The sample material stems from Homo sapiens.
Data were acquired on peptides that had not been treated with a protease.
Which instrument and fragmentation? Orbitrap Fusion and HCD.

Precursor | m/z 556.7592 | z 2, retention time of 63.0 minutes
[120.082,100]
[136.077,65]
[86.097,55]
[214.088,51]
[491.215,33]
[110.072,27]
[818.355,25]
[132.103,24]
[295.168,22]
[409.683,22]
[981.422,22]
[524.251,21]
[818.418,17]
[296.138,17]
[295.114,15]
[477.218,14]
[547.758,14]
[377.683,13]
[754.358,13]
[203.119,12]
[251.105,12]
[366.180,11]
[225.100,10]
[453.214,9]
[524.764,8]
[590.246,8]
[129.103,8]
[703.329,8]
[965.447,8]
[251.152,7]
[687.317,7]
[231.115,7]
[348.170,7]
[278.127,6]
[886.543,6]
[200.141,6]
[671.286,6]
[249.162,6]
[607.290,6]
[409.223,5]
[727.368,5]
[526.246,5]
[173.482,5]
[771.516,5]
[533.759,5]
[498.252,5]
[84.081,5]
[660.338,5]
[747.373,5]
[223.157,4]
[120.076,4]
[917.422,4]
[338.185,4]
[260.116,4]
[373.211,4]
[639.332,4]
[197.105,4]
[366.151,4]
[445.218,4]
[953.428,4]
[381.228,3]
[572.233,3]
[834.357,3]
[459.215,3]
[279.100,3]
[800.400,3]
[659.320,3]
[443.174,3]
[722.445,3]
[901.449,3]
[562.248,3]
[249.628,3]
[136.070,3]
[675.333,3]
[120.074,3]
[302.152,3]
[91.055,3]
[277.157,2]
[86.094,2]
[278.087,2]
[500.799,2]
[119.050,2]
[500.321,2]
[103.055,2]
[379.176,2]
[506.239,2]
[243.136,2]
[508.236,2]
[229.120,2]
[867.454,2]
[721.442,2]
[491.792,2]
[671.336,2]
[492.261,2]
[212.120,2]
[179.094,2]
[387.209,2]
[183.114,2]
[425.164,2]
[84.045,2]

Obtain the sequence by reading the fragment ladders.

Precursor (2+) at m/z 556.7592: neutral mass 1111.504 Da.

Reading the y ions from the C-terminus, with water plus a proton (19.018) as the start:
y1 132.103: +113.085 = L/I
y2 295.168: +163.065 = Y
y 660.338: +365.170 = unidentified residues
y 747.373: +87.035 = S
y 818.418: +71.045 = A
y 965.447: +147.029 = M(+15.99)
Step from the last y ion to MH+: 147.06 = F

b series, read from the N-terminus, starting from a proton (1.007):
b2 295.114: +294.107 = a gap that fits F + M(+15.99), or M + Y (order open)
b3 366.151: +71.037 = A
b5 590.246: +224.095 = a gap that fits H + S (order open)
b6 703.329: +113.083 = L/I
b7 818.355: +115.026 = D
b8 981.422: +163.067 = Y
From the last b ion up to MH+ less water: 113.08 = L/I

Across the two ladders, b 590.246 to the complement of y 660.338: 137.07 = H

Calculated mass 1111.501 Da; matched peptide FM[+15.9949]ASHLDYL. The steps do not tell L from I, so the letters chosen there are not shown by the ladders.

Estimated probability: 99%
Ion assignments: {"86.097": "imm. L/I", "110.072": "imm. H", "120.082": "imm. F", "132.103": "y1", "136.077": "imm. Y", "197.105": "internal SH-CO", "223.157": "internal HL-CO", "225.100": "internal SH", "229.120": "internal LD", "231.115": "b2-CH4SO", "251.105": "internal DY-CO", "251.152": "internal HL", "277.157": "y2-H2O", "278.127": "internal ASH-H2O", "279.100": "internal DY", "295.114": "b2", "295.168": "y2", "296.138": "internal ASH", "302.152": "b3-CH4SO", "338.185": "internal SHL", "366.151": "b3", "366.180": "internal HLD", "409.223": "internal ASHL", "409.683": "b7++", "443.174": "internal M[+15.9949]ASH", "453.214": "internal SHLD", "491.215": "b8++", "524.764": "precursor-CH4SO++", "526.246": "b5-CH4SO", "547.758": "precursor-H2O++", "562.248": "a5", "572.233": "b5-H2O", "590.246": "b5", "639.332": "b6-CH4SO", "660.338": "y5", "675.333": "a6", "703.329": "b6", "747.373": "y6", "754.358": "b7-CH4SO", "800.400": "y7-H2O", "818.355": "b7", "818.418": "y7", "901.449": "y8-CH4SO", "917.422": "b8-CH4SO", "953.428": "a8", "965.447": "y8", "981.422": "b8"}